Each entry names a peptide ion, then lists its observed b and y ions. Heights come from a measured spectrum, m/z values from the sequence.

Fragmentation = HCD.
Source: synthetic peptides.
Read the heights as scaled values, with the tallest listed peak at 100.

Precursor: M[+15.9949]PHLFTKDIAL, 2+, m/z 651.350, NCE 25
<pre>
132.102 4 y1
203.139 8 y2
245.095 6 b2
493.742 10 b8++
529.306 100 y9++
550.284 19 b9++
585.802 34 b10++
807.461 11 y7
920.545 4 y8
986.476 5 b8
1057.604 7 y9
</pre>

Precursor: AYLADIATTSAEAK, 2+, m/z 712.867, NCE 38
<pre>
147.113 7 y1
218.150 18 y2
235.108 100 b2
347.193 10 y3
348.192 28 b3
418.230 11 y4
419.229 4 b4
505.262 16 y5
534.256 4 b5
606.309 13 y6
647.340 1 b6
707.357 15 y7
778.394 21 y8
891.478 7 y9
1006.505 10 y10
1007.504 3 b10
1077.542 10 y11
1078.542 3 b11
1190.626 3 y12
</pre>

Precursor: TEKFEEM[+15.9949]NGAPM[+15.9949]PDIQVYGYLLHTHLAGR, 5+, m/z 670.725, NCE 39
<pre>
175.119 38 y1
231.098 32 b2
232.140 17 y2
303.178 37 y3
327.688 5 y6++
359.193 9 b3
396.217 38 y7++
416.262 36 y4
452.759 16 y8++
506.261 19 b4
509.301 19 y9++
513.216 11 b8++
541.727 34 b9++
553.320 65 y5
577.245 7 b10++
590.833 12 y10++
619.344 41 y11++
635.304 16 b5
654.368 92 y6
700.875 38 y12++
750.410 17 y13++
764.346 10 b6
791.427 100 y7
814.439 4 y14++
904.511 53 y8
911.382 6 b7
977.021 7 y17++
1017.595 23 y9
1040.507 6 y27+++
1153.483 12 b10
1180.659 9 y10
1237.680 22 y11
1400.743 19 y12
1499.812 4 y13
</pre>

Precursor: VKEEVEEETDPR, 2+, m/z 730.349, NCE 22
<pre>
228.171 4 b2
272.172 100 y2
357.213 2 b3
387.199 1 y3
486.256 2 b4
585.324 3 b5
617.289 1 y5
680.815 2 y11++
714.367 2 b6
746.332 2 y6
843.409 2 b7
875.374 4 y7
972.452 1 b8
974.443 2 y8
1103.485 2 y9
1188.527 64 b10
1232.528 6 y10
</pre>

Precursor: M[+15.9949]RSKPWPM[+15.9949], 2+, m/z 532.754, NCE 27
<pre>
166.053 90 y1
263.106 100 y2
401.705 8 b6++
449.185 3 y3
450.231 21 b7++
459.237 3 y7++
519.271 10 b4
546.238 8 y4
616.324 3 b5
802.403 73 b6
</pre>

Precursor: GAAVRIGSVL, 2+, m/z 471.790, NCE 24
<pre>
129.066 21 b2
132.102 61 y1
200.103 18 b3
231.170 17 y2
299.171 5 b4
313.193 1 b7++
318.202 3 y3
356.709 11 b8++
372.242 1 y7++
375.224 3 y4
406.243 15 b9++
407.761 14 y8++
443.279 2 y9++
455.272 17 b5
488.308 7 y5
568.357 12 b6
625.378 13 b7
644.409 32 y6
712.410 54 b8
743.477 30 y7
811.478 100 b9
814.515 44 y8
</pre>

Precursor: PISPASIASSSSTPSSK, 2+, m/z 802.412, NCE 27
<pre>
147.113 9 y1
211.144 48 b2
298.176 100 b3
418.230 44 y4
466.266 10 b5
519.277 7 y5
553.298 11 b6
606.309 7 y6
653.828 53 y14++
693.341 8 y7
697.344 86 y15++
737.419 7 b8
780.373 18 y8
867.405 45 y9
938.443 67 y10
1051.527 20 y11
1138.559 27 y12
1209.596 11 y13
1306.649 90 y14
1393.681 62 y15
</pre>

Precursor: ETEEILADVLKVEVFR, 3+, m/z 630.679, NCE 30
<pre>
175.119 5 y1
231.098 9 b2
322.187 2 y2
360.140 4 b3
389.235 4 y6++
421.256 6 y3
445.777 3 y7++
489.183 2 b4
495.311 9 y8++
550.298 10 y4
552.824 18 y9++
588.343 52 y10++
644.885 100 y11++
649.367 20 y5
670.869 1 b12++
701.427 46 y12++
765.948 31 y13++
777.462 22 y6
830.469 26 y14++
880.993 3 y15++
890.546 15 y7
989.614 4 y8
1104.641 7 y9
1175.678 8 y10
1288.762 3 y11
</pre>

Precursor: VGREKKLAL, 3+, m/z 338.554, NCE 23
<pre>
132.102 9 y1
157.097 1 b2
203.139 3 y2
285.672 1 b5++
286.710 1 y5++
313.198 1 b3
316.223 1 y3
349.719 3 b6++
406.261 6 b7++
429.282 1 y7++
441.780 25 b8++
444.318 1 y4
457.793 100 y8++
570.336 1 b5
572.413 1 y5
698.431 1 b6
701.456 1 y6
</pre>

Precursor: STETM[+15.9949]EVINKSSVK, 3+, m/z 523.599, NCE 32
<pre>
147.113 100 y1
189.087 60 b2
333.213 10 y3
388.237 11 y7++
420.245 29 y4
437.771 9 y8++
502.293 10 y9++
548.340 13 y5
575.810 34 y10++
626.334 83 y11++
662.383 52 y6
690.856 70 y12++
741.379 15 y13++
775.467 66 y7
874.536 26 y8
1003.578 31 y9
</pre>

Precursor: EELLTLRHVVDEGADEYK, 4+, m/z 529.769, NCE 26
<pre>
147.113 21 y1
277.626 10 y4++
310.176 23 y2
313.145 8 y5++
439.219 26 y3
510.923 7 y13+++
544.606 10 y14+++
546.314 7 b9++
554.246 100 y4
582.300 7 y15+++
586.308 9 b5
619.995 30 y16+++
625.283 21 y5
663.009 6 y17+++
682.304 27 y6
717.883 5 b12++
746.394 9 b13++
811.347 7 y7
903.947 6 b16++
926.374 19 y8
</pre>

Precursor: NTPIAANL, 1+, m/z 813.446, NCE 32
<pre>
216.098 48 b2
246.145 36 y2
313.151 31 b3
317.182 6 y3
388.219 12 y4
426.235 28 b4
497.272 25 b5
568.309 19 b6
598.356 100 y6
682.352 6 b7
</pre>

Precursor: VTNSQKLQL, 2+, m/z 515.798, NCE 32
<pre>
132.102 58 y1
201.123 100 b2
260.160 20 y2
386.222 9 b7++
501.340 48 y4
530.257 11 b5
629.398 25 y5
716.430 67 y6
771.436 39 b7
830.473 90 y7
899.495 17 b8
931.521 38 y8
</pre>